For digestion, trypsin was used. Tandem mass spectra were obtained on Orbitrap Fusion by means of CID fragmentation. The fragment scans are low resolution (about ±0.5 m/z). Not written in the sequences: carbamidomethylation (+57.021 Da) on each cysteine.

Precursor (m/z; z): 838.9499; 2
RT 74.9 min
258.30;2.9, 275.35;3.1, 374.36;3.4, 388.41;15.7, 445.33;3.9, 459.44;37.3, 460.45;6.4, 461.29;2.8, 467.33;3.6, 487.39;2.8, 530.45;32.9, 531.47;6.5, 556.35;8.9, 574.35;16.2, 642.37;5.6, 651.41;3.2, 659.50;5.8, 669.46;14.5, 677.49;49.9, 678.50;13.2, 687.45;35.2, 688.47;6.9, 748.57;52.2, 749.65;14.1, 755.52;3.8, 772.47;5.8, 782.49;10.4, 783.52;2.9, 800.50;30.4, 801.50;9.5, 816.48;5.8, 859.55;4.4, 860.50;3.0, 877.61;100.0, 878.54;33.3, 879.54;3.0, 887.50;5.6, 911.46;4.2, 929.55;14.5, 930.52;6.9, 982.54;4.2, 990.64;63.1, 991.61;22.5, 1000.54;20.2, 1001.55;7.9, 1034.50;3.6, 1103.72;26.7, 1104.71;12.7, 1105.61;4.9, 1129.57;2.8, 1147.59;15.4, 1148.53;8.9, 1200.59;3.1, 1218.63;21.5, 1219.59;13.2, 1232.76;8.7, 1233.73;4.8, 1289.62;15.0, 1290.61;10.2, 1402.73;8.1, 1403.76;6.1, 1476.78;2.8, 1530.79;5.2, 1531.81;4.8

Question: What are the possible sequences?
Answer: LSDEELIEAFAALQK, confident, 99%

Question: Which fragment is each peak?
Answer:
ion	m/z
y2-NH3	258.30
y2	275.35
y3	388.41
b4	445.33
y4	459.44
y4 iso1	460.45
y5	530.45
y5 iso1	531.47
b5-H2O	556.35
b5	574.35
b6-H2O	669.46
y6	677.49
y6 iso1	678.50
b6	687.45
b6 iso1	688.47
y7	748.57
y7 iso1	749.65
a7	772.47
b7-H2O or y14 2+	782.49
b7	800.50
b7 iso1	801.50
y8-H2O	859.55
y8	877.61
y8 iso1	878.54
b8-H2O	911.46
b8	929.55
b8 iso1	930.52
b9-H2O	982.54
y9	990.64
y9 iso1	991.61
b9	1000.54
b9 iso1	1001.55
y10	1103.72
y10 iso1	1104.71
b10-H2O	1129.57
b10	1147.59
b10 iso1	1148.53
b11-H2O	1200.59
b11	1218.63
b11 iso1	1219.59
y11	1232.76
y11 iso1	1233.73
b12	1289.62
b12 iso1	1290.61
b13	1402.73
b13 iso1	1403.76
y13	1476.78
b14	1530.79
b14 iso1	1531.81

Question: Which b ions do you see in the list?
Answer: b4, b5, b6, b7, b8, b9, b10, b11, b12, b13 and b14.

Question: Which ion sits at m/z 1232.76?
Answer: Ion: y11. m/z: 1232.76. Corresponds to the last 11 residues (ELIEAFAALQK), charge 1+.

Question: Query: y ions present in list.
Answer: y2, y3, y4, y5, y6, y7, y8, y9, y10, y11 and y13.